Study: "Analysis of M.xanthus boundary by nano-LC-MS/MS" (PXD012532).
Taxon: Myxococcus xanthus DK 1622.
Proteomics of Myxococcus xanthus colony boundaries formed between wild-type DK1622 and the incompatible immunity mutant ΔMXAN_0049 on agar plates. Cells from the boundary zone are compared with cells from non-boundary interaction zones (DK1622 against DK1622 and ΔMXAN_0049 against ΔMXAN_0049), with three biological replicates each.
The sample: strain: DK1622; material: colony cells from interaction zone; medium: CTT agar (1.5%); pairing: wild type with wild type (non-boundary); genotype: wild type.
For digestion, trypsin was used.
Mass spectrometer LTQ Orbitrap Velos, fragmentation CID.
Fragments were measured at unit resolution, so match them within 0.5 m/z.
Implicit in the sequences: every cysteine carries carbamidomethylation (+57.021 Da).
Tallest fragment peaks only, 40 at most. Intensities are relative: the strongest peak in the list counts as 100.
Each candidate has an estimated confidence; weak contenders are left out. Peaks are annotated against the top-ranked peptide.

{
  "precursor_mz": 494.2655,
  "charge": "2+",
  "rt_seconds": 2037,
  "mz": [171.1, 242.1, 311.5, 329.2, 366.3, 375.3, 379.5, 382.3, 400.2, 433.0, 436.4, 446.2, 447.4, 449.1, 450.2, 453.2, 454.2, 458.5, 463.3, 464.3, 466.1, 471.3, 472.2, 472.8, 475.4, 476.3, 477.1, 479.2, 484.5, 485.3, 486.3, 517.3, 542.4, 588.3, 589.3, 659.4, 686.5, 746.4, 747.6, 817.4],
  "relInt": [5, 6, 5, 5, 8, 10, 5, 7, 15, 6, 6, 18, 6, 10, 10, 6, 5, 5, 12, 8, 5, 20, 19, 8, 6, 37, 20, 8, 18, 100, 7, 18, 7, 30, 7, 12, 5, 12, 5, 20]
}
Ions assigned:
375.3 → y3
446.2 → y4
517.3 → y5
588.3 → y6
659.4 → y7
746.4 → y8
817.4 → y9
171.1 → b2
242.1 → b3
329.2 → b4
400.2 → b5
471.3 → b6
542.4 → b7
382.3 → b5-18
453.2 → b6-18
485.3 → precursor-18^2
589.3 → y6 13C
Assignment: VAASAAAAEAR
Match probability: 0.99
Runners-up: none in contention
PTMs: none
Formula: C40H70N14O15
Monoisotopic mass: 986.5145 Da
Bonds covered: 7 of 10
Neutral mass: 986.516 Da
Order not shown by the fragments: V1-A2, E9-R11